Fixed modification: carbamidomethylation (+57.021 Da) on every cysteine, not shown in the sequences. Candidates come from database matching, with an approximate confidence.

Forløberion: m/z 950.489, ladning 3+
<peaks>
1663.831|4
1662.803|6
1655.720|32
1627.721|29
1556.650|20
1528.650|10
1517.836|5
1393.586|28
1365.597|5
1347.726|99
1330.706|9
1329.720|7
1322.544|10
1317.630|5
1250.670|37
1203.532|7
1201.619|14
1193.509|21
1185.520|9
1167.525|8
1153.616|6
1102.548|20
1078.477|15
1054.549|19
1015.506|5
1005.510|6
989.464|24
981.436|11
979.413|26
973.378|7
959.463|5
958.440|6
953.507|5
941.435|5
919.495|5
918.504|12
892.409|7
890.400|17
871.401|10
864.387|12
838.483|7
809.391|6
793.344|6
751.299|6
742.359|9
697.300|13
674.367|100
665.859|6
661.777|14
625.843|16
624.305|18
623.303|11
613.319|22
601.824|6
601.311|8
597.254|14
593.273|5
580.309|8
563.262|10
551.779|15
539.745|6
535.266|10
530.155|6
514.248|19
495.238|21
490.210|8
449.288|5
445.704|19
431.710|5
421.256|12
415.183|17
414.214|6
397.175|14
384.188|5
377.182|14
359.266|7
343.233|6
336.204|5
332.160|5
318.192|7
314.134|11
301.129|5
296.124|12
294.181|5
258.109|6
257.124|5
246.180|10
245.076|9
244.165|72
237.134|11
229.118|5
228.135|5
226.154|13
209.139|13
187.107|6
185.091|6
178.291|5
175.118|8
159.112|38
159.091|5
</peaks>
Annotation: y2 (246.180) | y3 (359.266) | y7 (838.483) | y8 (953.507) | y9 (1054.549) | y10 (1153.616) | y11 (1250.670) | y11²⁺ (625.843) | y12 (1347.726) | y12²⁺ (674.367) | y14 (1517.836) | b2 (187.107) | y12-H2O (1329.720) | y12-NH3 (1330.706) | y12-NH3²⁺ (665.859) | a2 (159.112) | int PPV (294.181) | int PSE-H2O (296.124) | int PSE (314.134) | int PSET (415.183) | int HVIV (449.288) | int PSETV (514.248) | int PSETVV (613.319)
Leading candidate: SVPSETVVEESSTGLPPVTDENHVIVK
Assignment confidence: 0.90
Calculated monoisotopic mass: 2848.4342 Da | Cleavages seen: 10 of 26 | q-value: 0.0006 | Protein's organism: Zalophus californianus

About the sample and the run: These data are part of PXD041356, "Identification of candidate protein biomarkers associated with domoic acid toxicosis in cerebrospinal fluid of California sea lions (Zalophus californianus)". The sample comes from Zalophus californianus. The sample: material: cerebrospinal fluid; setting: stranded animals in rehabilitation, collected post-mortem. Cleavage enzyme: trypsin. For these measurements the instrument was Orbitrap Fusion Lumos.